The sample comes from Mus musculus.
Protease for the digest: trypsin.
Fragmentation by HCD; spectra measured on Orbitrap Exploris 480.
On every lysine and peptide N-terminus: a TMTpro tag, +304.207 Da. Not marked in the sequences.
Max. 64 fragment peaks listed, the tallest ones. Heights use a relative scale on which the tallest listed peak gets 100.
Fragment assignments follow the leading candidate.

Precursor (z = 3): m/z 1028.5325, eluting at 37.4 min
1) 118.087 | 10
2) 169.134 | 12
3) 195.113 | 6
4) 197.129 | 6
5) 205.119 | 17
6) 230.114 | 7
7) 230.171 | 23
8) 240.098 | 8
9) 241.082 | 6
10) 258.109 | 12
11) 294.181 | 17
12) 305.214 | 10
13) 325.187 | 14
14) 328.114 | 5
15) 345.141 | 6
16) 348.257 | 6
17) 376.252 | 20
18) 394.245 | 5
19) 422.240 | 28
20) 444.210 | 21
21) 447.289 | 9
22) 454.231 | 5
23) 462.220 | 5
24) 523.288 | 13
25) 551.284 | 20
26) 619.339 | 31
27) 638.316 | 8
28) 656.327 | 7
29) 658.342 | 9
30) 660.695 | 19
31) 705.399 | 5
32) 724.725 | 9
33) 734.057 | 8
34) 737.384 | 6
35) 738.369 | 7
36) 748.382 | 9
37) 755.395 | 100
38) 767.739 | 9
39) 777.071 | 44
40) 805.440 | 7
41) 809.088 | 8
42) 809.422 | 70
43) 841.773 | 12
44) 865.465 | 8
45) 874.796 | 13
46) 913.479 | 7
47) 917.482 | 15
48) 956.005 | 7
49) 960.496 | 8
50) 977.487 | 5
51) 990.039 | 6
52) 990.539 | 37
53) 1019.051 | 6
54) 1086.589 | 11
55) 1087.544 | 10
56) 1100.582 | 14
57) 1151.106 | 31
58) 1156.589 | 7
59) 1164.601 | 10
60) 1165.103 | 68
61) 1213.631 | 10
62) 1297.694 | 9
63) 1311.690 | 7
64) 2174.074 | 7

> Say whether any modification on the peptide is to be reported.
No modifications to list.

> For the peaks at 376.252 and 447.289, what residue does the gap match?
The distance between the peaks is 71.037, which fits the residue mass of alanine (A), 71.037.

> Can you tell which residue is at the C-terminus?
V (valine).

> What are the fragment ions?
- 755.395: y7
- 1165.103: b17^2
- 990.539: b14^2
- 619.339: b4
- 422.240: internal-PPVQ
- 444.210: y4-18
- 376.252: b1
- 551.284: internal-PPVQE
- 294.181: internal-PPV
- 205.119: y2
- 325.187: internal-PVQ
- 1100.582: b16^2
- 169.134: internal-PV-28
- 258.109: internal-QE
- 1213.631: b18^2
- 118.087: y1
- 305.214: tag ion
- 748.382: b5
- 658.342: y6
- 447.289: b2
- 638.316: internal-PPVQES
- 240.098: internal-QE-18
- 738.369: y7-17
- 1311.690: b20^2
- 230.114: internal-TGA
- 1156.589: b17-17^2
- 197.129: internal-PV
- 348.257: a1
- 1019.051: b15^2
- 345.141: internal-QES
- 195.113: internal-PP
- 737.384: y7-18
- 462.220: y4
- 705.399: b9^2
- 454.231: internal-PVQE
- 977.487: b8

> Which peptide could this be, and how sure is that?
AAGDETGAKVERADGYEPPVQESV
Confidence: near certain
Could also be: nothing close

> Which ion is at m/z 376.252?
m/z 376.252 is assigned as b1, that is, the first residue (A), charge 1+.

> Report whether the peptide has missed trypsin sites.
n = 2; after K9 and R12.

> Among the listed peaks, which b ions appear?
b1, b2, b4, b5, b8, b9, b14, b15, b16, b17, b18 and b20.